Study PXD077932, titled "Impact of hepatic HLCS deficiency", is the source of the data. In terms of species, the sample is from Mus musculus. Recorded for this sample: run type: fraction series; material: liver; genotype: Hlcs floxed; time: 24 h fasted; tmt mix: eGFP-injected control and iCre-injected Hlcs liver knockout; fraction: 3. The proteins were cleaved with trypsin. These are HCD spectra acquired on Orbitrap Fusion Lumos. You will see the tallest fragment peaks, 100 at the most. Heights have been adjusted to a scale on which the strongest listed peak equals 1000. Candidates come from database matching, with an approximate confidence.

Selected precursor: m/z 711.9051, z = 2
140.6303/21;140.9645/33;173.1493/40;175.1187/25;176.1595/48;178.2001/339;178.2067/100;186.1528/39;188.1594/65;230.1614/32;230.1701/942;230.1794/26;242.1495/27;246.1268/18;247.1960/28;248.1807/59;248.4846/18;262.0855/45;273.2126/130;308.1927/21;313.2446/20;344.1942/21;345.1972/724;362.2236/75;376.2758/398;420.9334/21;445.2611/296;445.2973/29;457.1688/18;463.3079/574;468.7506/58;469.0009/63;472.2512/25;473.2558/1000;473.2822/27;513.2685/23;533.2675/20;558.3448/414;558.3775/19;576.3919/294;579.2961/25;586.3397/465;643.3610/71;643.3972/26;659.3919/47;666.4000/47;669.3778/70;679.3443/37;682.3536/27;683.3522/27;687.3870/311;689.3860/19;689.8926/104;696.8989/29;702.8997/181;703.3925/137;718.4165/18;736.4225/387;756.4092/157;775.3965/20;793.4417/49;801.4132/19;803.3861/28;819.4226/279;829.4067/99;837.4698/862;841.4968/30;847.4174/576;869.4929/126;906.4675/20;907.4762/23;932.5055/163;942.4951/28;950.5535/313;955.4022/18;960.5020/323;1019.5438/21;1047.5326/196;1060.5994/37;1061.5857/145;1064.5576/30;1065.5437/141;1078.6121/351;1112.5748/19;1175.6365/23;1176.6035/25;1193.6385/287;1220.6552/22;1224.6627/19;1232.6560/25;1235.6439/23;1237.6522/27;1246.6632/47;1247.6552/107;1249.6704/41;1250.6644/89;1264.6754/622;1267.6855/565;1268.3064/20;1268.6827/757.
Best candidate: (tmt)-DQITC(cam)ISK(tmt)
How sure: 0.99
Monoisotopic mass: 1421.7954 Da; Intensity explained: 65%; Backbone bonds with an ion: 7 of 7; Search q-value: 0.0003; Source protein: Prolow-density lipoprotein receptor-related protein 1 (Lrp1, Q91ZX7); Position in protein: 37-44; Organism: Mus musculus
Labelled peaks:
230.1701	intact tag
242.1495	QI internal
262.0855	TC(cam) internal
345.1972	b1
376.2758	y1
445.2611	a2
445.2973	y2-H2O
463.3079	y2
473.2558	b2
558.3448	a3
558.3775	y3-H2O
576.3919	y3
586.3397	b3
659.3919	a4
669.3778	b4-H2O
687.3870	b4
702.8997	p-H2O++
703.3925	p-NH3++
718.4165	y4-H2O
736.4225	y4
819.4226	a5
829.4067	b5-H2O
837.4698	y5
847.4174	b5
932.5055	a6
942.4951	b6-H2O
950.5535	y6
960.5020	b6
1019.5438	a7
1047.5326	b7
1060.5994	y7-H2O
1061.5857	y7-NH3
1078.6121	y7